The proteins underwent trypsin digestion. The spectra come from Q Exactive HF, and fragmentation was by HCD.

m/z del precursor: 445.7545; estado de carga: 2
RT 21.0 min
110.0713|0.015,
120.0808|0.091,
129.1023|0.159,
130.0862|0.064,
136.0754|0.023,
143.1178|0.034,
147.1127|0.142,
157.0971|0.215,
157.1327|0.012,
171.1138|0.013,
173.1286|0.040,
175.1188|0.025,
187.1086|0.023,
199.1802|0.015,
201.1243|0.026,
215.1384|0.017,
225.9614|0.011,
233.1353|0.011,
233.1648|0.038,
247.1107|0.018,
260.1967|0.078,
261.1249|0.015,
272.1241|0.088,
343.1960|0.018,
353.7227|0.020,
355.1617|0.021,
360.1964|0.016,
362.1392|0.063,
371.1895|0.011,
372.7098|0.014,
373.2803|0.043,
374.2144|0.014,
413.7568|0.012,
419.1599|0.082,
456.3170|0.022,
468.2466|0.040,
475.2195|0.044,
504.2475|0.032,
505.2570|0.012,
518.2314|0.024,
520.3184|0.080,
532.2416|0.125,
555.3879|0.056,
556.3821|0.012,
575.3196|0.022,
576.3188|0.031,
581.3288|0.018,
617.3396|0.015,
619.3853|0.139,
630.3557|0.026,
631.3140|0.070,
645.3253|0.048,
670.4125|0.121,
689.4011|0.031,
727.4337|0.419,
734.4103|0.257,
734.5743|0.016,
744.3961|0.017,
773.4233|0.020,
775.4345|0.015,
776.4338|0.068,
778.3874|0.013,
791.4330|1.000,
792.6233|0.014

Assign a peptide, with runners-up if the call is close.
1. VGDVM(ox)IIK [0.99]

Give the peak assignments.
129.1023  a2
130.0862  y1-NH3
147.1127  y1
157.0971  b2
247.1107  internal VM(ox)
260.1967  y2
261.1249  internal M(ox)I
272.1241  b3
343.1960  a4
360.1964  internal VM(ox)I
362.1392  internal DVM(ox)
371.1895  b4
373.2803  y3
413.7568  parent-CH4SO²⁺
419.1599  internal GDVM(ox)
456.3170  y4-CH4SO
475.2195  internal DVM(ox)I
518.2314  b5
520.3184  y4
555.3879  y5-CH4SO
619.3853  y5
631.3140  b6
670.4125  y6-CH4SO
727.4337  y7-CH4SO
734.4103  y6
744.3961  b7
773.4233  y7-H2O
791.4330  y7

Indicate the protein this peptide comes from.
purine-nucleoside phosphorylase (SMAX5B_006013, A0A2U9BI66), residues 331 to 338 (other genes whose proteins hold it: 2).

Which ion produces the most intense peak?
Ion: y7. m/z: 791.4330. Corresponds to the last 7 residues (GDVMIIK), charge 1+.

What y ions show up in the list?
y1, y2, y3, y4, y5, y6 and y7.

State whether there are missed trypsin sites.
No site was missed.